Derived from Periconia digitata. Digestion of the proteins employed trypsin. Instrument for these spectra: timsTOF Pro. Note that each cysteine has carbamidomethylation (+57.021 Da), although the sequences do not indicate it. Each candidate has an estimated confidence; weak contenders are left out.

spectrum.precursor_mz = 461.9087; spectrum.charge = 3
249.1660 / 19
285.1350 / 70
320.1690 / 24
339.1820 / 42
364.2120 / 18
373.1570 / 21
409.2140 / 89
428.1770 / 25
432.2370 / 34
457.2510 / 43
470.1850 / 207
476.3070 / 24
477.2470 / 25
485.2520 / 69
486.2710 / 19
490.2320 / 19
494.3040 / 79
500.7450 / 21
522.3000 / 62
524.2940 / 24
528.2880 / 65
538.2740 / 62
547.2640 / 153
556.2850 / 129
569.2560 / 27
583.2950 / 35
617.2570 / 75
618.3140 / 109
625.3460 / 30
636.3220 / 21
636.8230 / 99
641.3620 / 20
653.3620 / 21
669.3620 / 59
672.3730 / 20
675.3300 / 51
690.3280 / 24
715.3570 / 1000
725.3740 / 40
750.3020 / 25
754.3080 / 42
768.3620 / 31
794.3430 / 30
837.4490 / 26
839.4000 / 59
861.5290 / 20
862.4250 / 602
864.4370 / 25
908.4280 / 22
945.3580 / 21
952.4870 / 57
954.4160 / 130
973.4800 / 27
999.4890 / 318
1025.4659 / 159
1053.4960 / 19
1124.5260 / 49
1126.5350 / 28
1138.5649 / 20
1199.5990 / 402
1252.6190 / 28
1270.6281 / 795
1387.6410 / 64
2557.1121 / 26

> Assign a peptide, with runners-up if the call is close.
LASLHFPADADVK - secure, 99%

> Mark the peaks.
internal HF (285.1350), internal ASLH (409.2140), y4 (432.2370), internal PADAD (470.1850), a5 (494.3040), b5 (522.3000), y5 (547.2640), internal PADADV (569.2560), y6 (618.3140), b6 (669.3620), y7 (715.3570), b8 (837.4490), y8 (862.4250), b9 (952.4870), y9 (999.4890), b11 (1138.5649), y11 (1199.5990), y12-H2O (1252.6190), y12 (1270.6281)

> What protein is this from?
ATP citrate synthase (PDIGIT_LOCUS505, A0A9W4XGA8), residues 245 to 257.

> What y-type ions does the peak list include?
y4, y5, y6, y7, y8, y9, y11 and y12.